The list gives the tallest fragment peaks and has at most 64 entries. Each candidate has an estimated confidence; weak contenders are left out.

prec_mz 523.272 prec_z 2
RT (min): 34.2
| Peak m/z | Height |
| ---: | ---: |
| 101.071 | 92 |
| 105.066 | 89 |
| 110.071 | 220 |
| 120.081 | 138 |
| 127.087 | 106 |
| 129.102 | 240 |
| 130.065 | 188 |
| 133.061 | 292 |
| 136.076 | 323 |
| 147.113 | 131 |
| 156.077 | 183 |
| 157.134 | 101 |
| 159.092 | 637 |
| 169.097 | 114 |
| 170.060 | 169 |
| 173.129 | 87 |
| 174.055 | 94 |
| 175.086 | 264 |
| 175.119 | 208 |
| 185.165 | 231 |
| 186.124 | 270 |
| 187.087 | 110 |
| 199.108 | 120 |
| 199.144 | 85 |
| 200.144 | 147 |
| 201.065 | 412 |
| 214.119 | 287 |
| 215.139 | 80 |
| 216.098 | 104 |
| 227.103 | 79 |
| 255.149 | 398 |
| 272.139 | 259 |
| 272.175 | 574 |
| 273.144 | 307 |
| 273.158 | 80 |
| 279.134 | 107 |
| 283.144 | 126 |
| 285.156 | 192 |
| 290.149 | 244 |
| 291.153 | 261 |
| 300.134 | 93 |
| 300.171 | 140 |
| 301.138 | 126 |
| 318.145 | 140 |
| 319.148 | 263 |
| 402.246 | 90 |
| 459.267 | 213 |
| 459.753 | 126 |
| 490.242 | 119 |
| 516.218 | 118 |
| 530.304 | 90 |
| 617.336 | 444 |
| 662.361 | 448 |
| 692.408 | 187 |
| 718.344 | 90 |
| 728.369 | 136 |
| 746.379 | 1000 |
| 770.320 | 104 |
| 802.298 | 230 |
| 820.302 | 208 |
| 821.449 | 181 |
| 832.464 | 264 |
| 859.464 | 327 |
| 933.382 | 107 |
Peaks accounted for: 175.119 (y1 +R) | 402.246 (y4 +GGL) | 459.267 (y5 +G) | 530.304 (y6 +A) | 617.336 (y7 +S) | 746.379 (y8 +E) | 859.464 (y9 +L) | 300.171 (b2 +WL) | 728.369 (y8-H2O) | 272.175 (a2) | 216.098 (int SAG) | 285.156 (int GGGL) | 159.092 (W immonium)
Ranked matches:
1. WLESAGGGLR [high, 90%]
Modified residues: none
Chemical formula: C46H72N14O14
Theoretical neutral mass: 1044.5352 Da
Protein match: Zinc chaperone Rv0106 (Rv0106, P9WPI5)
Species: Mycobacterium tuberculosis

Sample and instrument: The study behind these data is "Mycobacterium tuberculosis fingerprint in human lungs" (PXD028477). Species listed for the study: Homo sapiens and Mycobacterium tuberculosis H37Rv. Experimental condition: material: exhaled breath condensate; extract: total protein, trypsin digest. Digested with trypsin. Acquired on Q Exactive HF-X.